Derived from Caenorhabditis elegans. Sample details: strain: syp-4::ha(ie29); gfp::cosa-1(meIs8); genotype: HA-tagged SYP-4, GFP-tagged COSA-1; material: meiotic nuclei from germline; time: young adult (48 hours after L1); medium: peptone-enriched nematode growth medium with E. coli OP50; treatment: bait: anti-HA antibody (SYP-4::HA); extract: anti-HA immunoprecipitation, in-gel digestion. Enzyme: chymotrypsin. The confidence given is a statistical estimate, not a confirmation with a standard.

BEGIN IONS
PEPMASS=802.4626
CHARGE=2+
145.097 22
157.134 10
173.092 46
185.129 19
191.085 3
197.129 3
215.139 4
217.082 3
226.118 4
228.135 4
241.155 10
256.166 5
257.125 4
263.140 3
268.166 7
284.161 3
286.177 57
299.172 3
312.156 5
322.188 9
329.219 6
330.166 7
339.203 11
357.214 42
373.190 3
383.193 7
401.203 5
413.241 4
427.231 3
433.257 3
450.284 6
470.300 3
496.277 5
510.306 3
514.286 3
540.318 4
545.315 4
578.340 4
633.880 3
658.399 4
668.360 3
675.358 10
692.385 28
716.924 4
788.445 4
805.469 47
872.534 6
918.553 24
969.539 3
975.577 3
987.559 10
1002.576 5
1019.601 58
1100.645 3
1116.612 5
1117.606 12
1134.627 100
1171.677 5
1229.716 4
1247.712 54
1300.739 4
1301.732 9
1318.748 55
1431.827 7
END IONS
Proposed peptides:
#1 TAIAIDTIINQKRF [99%]
Modifications: none
Calculated monoisotopic mass: 1602.9093 Da
Share of listed intensity explained: 87%
Bond coverage: 11 of 13
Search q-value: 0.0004
Protein match: ATP synthase subunit alpha, mitochondrial (atp-1, Q9XXK1)
Species: Caenorhabditis elegans
Peaks accounted for: a2 = 145.097, int. AI-CO = 157.134, b2 = 173.092, int. AI = 185.129, int. TI-H2O = 197.129, int. TI = 215.139, int. DT = 217.082, int. IN = 228.135, int. AIA = 256.166, b3-H2O = 268.166, b3 = 286.177, int. IDT-H2O = 312.156, y2 = 322.188, a4 = 329.219, int. IDT = 330.166, b4-H2O = 339.203, b4 = 357.214, int. AIDT = 401.203, int. IAID = 413.241, y3-NH3 = 433.257, y3 = 450.284, b5 = 470.300, y8++ = 510.306, y4 = 578.340, b7-H2O = 668.360, y5-NH3 = 675.358, y5 = 692.385, y6-NH3 = 788.445, y6 = 805.469, y7 = 918.553, y8-NH3 = 1002.576, y8 = 1019.601, y9-H2O = 1116.612, y9-NH3 = 1117.606, y9 = 1134.627, y10 = 1247.712, y11-H2O = 1300.739, y11-NH3 = 1301.732, y11 = 1318.748, y12 = 1431.827